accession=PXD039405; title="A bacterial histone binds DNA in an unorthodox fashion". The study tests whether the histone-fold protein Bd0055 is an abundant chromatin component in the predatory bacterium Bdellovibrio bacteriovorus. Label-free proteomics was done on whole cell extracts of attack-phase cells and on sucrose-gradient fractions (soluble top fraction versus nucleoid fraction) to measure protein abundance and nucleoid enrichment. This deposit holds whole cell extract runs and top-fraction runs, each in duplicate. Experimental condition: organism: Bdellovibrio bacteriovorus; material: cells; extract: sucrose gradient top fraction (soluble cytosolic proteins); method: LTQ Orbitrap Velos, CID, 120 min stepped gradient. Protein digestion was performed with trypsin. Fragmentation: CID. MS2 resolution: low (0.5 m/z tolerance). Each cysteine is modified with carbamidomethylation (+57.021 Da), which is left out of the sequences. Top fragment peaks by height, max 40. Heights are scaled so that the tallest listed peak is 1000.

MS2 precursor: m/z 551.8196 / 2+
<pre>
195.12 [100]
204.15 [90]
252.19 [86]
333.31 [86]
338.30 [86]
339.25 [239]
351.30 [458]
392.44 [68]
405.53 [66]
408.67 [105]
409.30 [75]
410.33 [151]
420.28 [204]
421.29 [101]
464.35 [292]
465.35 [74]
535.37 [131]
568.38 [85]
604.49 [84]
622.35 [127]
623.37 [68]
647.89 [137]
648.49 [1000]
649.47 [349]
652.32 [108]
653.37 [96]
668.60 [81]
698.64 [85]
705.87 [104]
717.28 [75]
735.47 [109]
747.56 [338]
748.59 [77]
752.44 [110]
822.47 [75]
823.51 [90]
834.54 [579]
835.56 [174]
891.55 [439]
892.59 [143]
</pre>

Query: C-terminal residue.
K, lysine.

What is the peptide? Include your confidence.
NPGSVLALFGK
Confidence: 0.99
Other possibilities: -

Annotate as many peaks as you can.
b2-NH3 at 195.12 | y2 at 204.15 | b3-NH3 at 252.19 | y3-H2O at 333.31 | b4-H2O at 338.30 | b4-NH3 at 339.25 | y3 at 351.30 | y4 at 464.35 | y4 iso1 at 465.35 | y5 at 535.37 | b6 at 568.38 | b7-NH3 at 622.35 | b7-NH3 iso1 at 623.37 | y6 at 648.49 | y6 iso1 at 649.47 | b8-NH3 at 735.47 | y7 at 747.56 | y7 iso1 at 748.59 | b8 at 752.44 | y8 at 834.54 | y8 iso1 at 835.56 | y9 at 891.55 | y9 iso1 at 892.59

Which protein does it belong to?
Uncharacterized protein (B9G79_03775, A0A1Z3N5J8, Bdellovibrio bacteriovorus), residues 330 to 340.

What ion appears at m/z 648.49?
You are looking at y6 at m/z 648.49, which corresponds to the last 6 residues (LALFGK), charge 1+.